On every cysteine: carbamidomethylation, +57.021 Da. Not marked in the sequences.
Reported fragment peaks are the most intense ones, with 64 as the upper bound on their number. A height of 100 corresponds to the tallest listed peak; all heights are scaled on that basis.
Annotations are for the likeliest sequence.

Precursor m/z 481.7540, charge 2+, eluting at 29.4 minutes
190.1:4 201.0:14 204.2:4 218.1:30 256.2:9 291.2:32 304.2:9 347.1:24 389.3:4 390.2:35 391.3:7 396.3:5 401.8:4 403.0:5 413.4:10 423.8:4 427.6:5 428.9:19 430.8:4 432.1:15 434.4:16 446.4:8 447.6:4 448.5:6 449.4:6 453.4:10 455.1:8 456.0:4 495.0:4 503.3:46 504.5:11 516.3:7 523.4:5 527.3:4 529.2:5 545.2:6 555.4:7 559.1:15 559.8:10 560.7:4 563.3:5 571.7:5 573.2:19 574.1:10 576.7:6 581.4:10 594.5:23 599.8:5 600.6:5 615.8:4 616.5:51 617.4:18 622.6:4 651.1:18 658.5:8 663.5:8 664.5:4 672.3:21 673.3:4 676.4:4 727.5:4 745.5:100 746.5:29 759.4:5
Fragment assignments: 190.1 -> a2; 204.2 -> y2; 218.1 -> b2; 291.2 -> y3; 347.1 -> b3; 390.2 -> y4; 391.3 -> y4 M+1; 453.4 -> y8^2+; 503.3 -> y5; 504.5 -> y5 M+1; 573.2 -> b5; 616.5 -> y6; 617.4 -> y6 M+1; 672.3 -> b6; 673.3 -> b6 M+1; 727.5 -> y7-H2O; 745.5 -> y7; 746.5 -> y7 M+1; 759.4 -> b7
Candidates, best first:
#1 GCEIIVSGK, probability 99%
Modified residues: only the fixed ones
Molecular formula: C40H71N11O14S
Monoisotopic mass: 961.4903 Da
Explained intensity: 57%
Backbone bonds with an ion: 7 of 8
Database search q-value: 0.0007
Source protein: 40S ribosomal protein S3 (A0A7L5NVN2)
Neutral mass: 961.493 Da

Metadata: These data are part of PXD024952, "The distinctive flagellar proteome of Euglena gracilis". This one is from Euglena gracilis. The proteins underwent trypsin digestion. Spectra from LTQ Orbitrap Velos, fragmentation method CID. MS2 resolution: low (0.5 m/z tolerance).